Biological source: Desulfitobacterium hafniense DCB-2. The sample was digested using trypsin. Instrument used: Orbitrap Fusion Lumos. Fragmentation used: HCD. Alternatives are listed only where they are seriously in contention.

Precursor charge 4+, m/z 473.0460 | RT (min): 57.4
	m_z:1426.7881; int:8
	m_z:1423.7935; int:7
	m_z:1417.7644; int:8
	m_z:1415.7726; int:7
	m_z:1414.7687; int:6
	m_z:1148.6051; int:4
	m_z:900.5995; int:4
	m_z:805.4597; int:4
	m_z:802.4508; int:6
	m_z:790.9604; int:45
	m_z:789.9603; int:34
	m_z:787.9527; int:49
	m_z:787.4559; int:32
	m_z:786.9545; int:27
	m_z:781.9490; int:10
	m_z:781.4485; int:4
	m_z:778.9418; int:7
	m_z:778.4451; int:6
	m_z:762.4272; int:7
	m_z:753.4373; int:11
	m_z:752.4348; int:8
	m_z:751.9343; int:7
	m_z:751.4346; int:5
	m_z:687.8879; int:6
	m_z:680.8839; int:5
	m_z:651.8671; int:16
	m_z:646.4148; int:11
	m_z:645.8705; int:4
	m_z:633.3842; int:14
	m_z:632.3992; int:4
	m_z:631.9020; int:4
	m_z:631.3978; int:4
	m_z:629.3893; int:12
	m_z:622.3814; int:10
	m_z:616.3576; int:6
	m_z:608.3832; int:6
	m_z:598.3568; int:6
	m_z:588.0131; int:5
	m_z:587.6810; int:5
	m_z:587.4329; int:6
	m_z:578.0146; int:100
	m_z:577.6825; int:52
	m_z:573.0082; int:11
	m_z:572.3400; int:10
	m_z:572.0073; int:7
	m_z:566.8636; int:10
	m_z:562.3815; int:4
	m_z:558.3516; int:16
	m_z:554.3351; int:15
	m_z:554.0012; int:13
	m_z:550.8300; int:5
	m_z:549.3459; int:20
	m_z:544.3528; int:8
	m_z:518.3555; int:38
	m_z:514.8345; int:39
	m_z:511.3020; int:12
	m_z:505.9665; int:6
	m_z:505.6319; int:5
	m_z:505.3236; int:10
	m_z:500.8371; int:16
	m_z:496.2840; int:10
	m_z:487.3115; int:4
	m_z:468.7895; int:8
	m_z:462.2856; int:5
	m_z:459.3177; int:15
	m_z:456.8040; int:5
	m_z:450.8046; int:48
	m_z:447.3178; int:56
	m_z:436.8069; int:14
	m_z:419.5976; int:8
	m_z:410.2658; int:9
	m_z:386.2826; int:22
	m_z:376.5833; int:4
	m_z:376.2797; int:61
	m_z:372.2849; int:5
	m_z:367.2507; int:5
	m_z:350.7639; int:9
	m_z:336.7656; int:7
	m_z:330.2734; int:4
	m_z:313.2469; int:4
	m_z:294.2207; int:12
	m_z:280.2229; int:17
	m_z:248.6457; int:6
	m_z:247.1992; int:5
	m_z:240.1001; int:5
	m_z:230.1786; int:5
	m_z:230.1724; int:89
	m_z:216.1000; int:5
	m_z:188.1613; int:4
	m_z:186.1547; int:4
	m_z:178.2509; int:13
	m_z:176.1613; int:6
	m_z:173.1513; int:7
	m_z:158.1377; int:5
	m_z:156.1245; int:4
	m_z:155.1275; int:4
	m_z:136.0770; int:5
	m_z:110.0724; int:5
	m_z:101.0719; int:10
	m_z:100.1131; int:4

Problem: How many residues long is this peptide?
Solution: It contains 11 residues.

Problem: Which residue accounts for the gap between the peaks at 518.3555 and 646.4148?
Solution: It works out to 128.0593, which fits glutamine (Q) (residue mass 128.0586).

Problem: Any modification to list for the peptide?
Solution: Yes. Mods: a TMT 6/10/11-plex tag on the N-terminus, a TMT 6/10/11-plex tag on K1 and a TMT 6/10/11-plex tag on K11.

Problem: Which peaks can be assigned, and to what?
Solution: 376.2797: y1 +K[TMT6plex] | 447.3178: y2 +A | 518.3555: y3 +A | 646.4148: y4 +Q | 651.8671: y10++ | 587.4329: b1 +[TMT6plex]-K[TMT6plex] | 294.2207: b1++ | 350.7639: b2++ +L | 386.2826: b3++ +A | 900.5995: b4 +E | 450.8046: b4++ | 514.8345: b5++ +Q | 558.3516: b6++ +S | 622.3814: b7++ +Q | 629.3893: y4-NH3 | 549.3459: b6-H2O++ | 468.7895: precursor-NH3++++ | 101.0719: Q immonium | 230.1724: whole tag

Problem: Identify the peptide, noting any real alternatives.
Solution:
1. [TMT6plex]-K[TMT6plex]LAEQSQQAAK[TMT6plex], probability 0.99